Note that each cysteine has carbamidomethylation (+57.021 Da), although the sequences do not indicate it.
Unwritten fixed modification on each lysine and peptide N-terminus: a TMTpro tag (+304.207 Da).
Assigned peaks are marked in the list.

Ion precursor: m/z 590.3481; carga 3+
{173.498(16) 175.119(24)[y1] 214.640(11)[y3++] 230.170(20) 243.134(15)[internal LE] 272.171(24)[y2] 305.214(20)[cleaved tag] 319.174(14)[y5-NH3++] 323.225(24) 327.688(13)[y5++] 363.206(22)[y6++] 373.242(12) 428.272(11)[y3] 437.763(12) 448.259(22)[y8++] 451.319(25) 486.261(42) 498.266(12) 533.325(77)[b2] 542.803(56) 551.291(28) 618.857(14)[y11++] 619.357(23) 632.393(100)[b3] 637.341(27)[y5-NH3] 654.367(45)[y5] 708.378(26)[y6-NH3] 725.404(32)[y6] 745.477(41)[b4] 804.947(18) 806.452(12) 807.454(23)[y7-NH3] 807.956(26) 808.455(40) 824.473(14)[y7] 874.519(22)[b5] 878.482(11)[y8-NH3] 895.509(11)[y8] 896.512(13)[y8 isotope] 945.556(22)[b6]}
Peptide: LDVLEAVAPERPR (prob. 99%)
Molecular formula: C72[13C]7H134N20[15N]2O23 | Precursor error: +3.2 ppm | Cleavages seen: 10 of 12 | From protein: Zinc finger MYND domain-containing protein 10 (Zmynd10, Q6AXZ5) | Protein positions: 381-393 | Measured neutral mass: 1768.022 Da | Order not shown by the fragments: L1-D2, P9-E10

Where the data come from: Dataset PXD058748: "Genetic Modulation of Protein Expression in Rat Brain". Sample: Rattus norvegicus. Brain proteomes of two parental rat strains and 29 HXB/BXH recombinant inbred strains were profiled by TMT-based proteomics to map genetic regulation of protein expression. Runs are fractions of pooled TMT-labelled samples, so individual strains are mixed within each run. Recorded for this sample: material: whole brain. The digestion used trypsin. Instrument and fragmentation method: Orbitrap Fusion, HCD.